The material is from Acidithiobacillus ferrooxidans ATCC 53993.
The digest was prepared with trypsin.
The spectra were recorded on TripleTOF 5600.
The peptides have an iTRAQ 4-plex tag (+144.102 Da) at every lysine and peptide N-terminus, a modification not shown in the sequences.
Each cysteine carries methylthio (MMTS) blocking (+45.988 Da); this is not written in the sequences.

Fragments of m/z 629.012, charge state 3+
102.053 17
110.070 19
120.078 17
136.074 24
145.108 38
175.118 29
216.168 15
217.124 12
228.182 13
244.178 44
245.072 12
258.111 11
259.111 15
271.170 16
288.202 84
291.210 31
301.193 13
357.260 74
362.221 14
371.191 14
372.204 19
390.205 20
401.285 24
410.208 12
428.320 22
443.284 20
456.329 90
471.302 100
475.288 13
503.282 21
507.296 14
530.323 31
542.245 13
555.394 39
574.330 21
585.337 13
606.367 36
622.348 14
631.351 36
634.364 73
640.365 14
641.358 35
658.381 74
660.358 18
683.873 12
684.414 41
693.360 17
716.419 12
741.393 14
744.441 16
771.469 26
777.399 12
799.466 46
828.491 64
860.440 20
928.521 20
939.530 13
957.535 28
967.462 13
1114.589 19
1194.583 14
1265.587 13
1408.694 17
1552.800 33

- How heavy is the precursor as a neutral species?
  Take the m/z, subtract 1.00728, multiply what remains by 3, and you get 1884.014 Da.

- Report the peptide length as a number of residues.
  It has 15 residues.

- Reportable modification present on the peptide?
  None.

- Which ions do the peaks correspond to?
  175.12 y1 +R; 288.20 y2 +L; 401.29 y3 +L; 530.32 y4 +E; 658.38 y5 +Q; 771.47 y6 +I; 828.49 y7 +G; 957.54 y8 +E; 244.18 b1 +V; 357.26 b2 +L; 456.33 b3 +V; 555.39 b4 +V; 799.47 b6 +ED; 928.52 b7 +E; 641.36 y5-NH3; 939.53 y8-H2O; 371.19 int IQE; 102.05 imm E; 145.11 intact tag

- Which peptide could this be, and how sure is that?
  VLVVEDEEGIQELLR
Match confidence: 0.99

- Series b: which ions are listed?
  b1, b2, b3, b4, b6 and b7.

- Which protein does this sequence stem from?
  Phosphate regulon transcriptional regulatory protein PhoB (phoB, A0A2W1K745), residues 10 to 24.